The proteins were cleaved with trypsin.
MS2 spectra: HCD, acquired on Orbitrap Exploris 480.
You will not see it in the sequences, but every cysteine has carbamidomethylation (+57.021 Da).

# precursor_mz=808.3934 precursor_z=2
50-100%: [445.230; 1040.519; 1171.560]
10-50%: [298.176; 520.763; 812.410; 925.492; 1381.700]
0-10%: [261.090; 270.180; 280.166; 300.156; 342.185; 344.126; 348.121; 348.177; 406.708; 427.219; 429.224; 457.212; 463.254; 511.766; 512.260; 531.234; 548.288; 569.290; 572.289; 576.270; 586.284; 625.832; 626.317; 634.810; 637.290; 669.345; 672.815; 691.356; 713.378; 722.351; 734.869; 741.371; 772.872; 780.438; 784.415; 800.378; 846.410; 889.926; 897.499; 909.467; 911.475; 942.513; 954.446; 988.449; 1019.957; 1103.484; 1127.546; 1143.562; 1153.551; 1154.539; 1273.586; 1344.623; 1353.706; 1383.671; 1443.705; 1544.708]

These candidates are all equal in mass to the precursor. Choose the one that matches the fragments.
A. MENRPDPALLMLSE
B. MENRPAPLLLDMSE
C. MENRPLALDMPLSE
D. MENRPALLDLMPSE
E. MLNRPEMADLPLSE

C

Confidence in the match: firm
Marked peaks:
  261.090 b2
  280.166 int(PLS-H2O)
  298.176 int(PLS)
  300.156 int(ALD)
  342.185 int(MPL)
  344.126 int(DMP)
  348.177 y3
  406.708 b7++
  427.219 y4-H2O
  445.230 y4
  457.212 int(LDMP)
  463.254 b8++
  520.763 b9++
  531.234 b4
  576.270 y5
  586.284 b10++
  634.810 b11++
  669.345 y12-H2O++
  691.356 b12++
  713.378 a6
  734.869 b13++
  741.371 b6
  784.415 a7
  812.410 b7
  897.499 a8
  925.492 b8
  1040.519 b9
  1143.562 a10
  1153.551 b10-H2O
  1154.539 b10-NH3
  1171.560 b10
  1353.706 a12
  1381.700 b12